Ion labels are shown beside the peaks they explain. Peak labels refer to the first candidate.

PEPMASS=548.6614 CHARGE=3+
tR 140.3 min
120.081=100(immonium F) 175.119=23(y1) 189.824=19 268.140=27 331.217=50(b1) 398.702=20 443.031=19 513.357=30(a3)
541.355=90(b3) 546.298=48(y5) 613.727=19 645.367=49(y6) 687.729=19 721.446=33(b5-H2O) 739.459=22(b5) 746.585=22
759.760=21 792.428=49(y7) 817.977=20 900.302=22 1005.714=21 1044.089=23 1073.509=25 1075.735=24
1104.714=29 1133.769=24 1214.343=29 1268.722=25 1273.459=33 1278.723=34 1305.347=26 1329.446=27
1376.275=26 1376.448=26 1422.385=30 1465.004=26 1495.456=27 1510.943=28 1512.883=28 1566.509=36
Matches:
1. (tmt)-TPIPTIFVGSVQR | confident, 99%
PTMs: a TMT 6/10/11-plex tag on the N-terminus; Elemental formula: C73[13C]4H127N18[15N]O20; Theoretical neutral mass: 1642.9609 Da; From protein: Methenyltetrahydrofolate synthase domain-containing protein (MGAL_10B085656, A0A8B6HRA5); Protein positions: 440-452; Organism: Mytilus galloprovincialis; Stretches of unproven order: P2-I3, P4-T5, G9-Q12

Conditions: The sample is from Mytilus galloprovincialis. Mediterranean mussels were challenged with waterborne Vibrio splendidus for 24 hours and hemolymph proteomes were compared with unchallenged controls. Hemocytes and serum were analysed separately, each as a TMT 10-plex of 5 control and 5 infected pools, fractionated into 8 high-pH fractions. Conditions of this sample: run type: fraction series; material: hemocytes; tmt mix: 5 control and 5 Vibrio splendidus infected pools; fraction: high pH fraction 8. Cleavage enzyme: trypsin. Analysis was carried out on LTQ Orbitrap Elite.